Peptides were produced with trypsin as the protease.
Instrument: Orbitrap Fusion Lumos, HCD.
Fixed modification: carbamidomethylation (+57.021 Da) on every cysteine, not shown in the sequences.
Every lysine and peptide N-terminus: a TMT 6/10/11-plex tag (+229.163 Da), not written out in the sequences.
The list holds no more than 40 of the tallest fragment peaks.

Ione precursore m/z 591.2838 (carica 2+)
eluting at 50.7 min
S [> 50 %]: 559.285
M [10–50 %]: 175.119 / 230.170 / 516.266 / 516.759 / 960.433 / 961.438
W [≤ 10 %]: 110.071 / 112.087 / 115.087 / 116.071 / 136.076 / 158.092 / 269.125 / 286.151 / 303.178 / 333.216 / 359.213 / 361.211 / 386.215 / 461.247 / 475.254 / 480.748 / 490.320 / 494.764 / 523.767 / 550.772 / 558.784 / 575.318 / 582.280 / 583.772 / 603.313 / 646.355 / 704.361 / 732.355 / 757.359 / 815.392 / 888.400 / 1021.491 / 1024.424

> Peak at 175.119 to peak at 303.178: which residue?
For a gap of 128.059, the match is glutamine (Q), with residue mass 128.059.

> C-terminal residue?
Arginine, R.

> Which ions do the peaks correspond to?
112.09 immonium R-NH3; 158.09 y1-NH3; 175.12 y1; 230.17 whole tag; 286.15 y2-NH3; 303.18 y2; 333.22 a1; 361.21 b1; 386.22 y3-CH4SO; 475.25 b2; 559.29 precursor-CH4SO^2; 575.32 a3; 582.28 precursor-H2O^2; 603.31 b3; 704.36 a4; 732.36 b4; 757.36 y6-CH4SO; 815.39 b5-CH4SO

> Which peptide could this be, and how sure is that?
MNQEM[Oxidation]QR
Conf.: near certain, 99%

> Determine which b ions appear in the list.
b1, b2, b3 and b4.

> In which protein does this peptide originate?
Ferredoxin--NADP reductase (Synpcc7942_0978, Q31PL1), residues 54 to 60.